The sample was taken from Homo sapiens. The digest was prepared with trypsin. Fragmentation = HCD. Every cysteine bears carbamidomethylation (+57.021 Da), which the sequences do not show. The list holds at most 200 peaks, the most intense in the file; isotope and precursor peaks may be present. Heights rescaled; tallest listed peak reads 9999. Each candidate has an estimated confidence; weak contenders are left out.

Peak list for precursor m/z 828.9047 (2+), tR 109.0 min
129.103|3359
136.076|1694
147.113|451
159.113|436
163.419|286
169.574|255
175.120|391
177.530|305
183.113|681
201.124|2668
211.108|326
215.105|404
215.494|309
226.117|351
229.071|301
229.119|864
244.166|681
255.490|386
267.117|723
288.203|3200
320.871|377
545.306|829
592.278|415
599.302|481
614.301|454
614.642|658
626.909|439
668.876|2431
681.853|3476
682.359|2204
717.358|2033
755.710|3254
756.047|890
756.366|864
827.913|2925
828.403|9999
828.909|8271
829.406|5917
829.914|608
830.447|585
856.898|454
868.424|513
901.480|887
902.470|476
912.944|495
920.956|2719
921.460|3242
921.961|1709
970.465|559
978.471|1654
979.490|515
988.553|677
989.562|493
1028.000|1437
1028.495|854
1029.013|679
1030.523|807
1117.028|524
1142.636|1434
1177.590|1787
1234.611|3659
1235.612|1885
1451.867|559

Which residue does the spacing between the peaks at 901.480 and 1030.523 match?
The separation is 129.043, consistent with glutamine (Q) with deamidation at residue mass 129.043.

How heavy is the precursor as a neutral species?
In daltons, 1655.795, from (m/z − 1.00728) × 2.

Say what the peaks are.
| m/z | ion |
|---|---|
| 175.120 | y1 |
| 288.203 | y2 |
| 545.306 | y5 |
| 717.358 | y7 |
| 901.480 | y9 |
| 1030.523 | y10 |
| 1177.590 | y11 |
| 1234.611 | y12 |
| 681.853 | y13++ |
| 592.278 | b11++ |
| 267.117 | a2 |
| 828.909 | prec++ |
| 136.076 | imm. Y |
| 682.359 | y13++ isotope |
| 829.406 | prec++ isotope |
| 829.914 | prec++ 2nd isotope |
| 1235.612 | y12 isotope |

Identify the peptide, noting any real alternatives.
MYKGFQ[Deamidated]ALGDAADIR, probability 0.99